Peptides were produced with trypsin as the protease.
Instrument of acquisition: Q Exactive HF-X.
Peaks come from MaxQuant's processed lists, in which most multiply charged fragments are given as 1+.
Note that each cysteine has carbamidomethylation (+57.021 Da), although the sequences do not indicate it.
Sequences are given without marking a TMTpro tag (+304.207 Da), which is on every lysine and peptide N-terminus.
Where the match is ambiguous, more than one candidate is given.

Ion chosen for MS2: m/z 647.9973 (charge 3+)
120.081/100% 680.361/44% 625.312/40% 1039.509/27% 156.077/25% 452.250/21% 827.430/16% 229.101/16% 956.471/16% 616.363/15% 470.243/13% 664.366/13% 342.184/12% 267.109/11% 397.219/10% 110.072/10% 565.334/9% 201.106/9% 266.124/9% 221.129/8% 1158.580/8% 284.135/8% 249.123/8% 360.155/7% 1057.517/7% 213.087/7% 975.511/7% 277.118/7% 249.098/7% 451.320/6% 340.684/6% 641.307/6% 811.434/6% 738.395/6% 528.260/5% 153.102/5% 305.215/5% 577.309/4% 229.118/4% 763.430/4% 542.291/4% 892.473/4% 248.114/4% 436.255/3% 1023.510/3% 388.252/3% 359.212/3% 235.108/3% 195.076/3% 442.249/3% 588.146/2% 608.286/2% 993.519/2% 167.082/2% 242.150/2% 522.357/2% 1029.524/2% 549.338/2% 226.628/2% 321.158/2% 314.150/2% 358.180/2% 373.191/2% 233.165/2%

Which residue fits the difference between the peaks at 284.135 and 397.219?
The spacing comes out at 113.084. That corresponds to leucine or isoleucine (L/I), residue mass 113.084.

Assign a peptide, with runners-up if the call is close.
M[Oxidation]LDFETFLPMLQH [confident]

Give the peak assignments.
120.081: imm. F
680.361: b3
625.312: y5
1039.509: b6-18
156.077: y1
452.250: b1
827.430: b4
229.101: PM internal
956.471: b5
616.363: b3-64
470.243: PMLQ internal
342.184: LPM internal
267.109: y2-17
397.219: y3
110.072: imm. H
565.334: b2
201.106: PM-28 internal
266.124: y2-18
221.129: TF-28 internal
284.135: y2
249.123: TF internal
1057.517: b6
277.118: FE internal
738.395: y6
528.260: y4
305.215: tag ion
229.118: LD internal
763.430: b4-64
892.473: b5-64
608.286: y5-17
993.519: b6-64
242.150: LQ internal
1029.524: a6
373.191: MLQ internal

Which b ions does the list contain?
b1, b2, b3, b4, b5 and b6.

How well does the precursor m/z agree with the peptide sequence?
Taking 647.9973 as the calculated m/z, the error equals 0.0 ppm.

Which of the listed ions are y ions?
y1, y2, y3, y4, y5 and y6.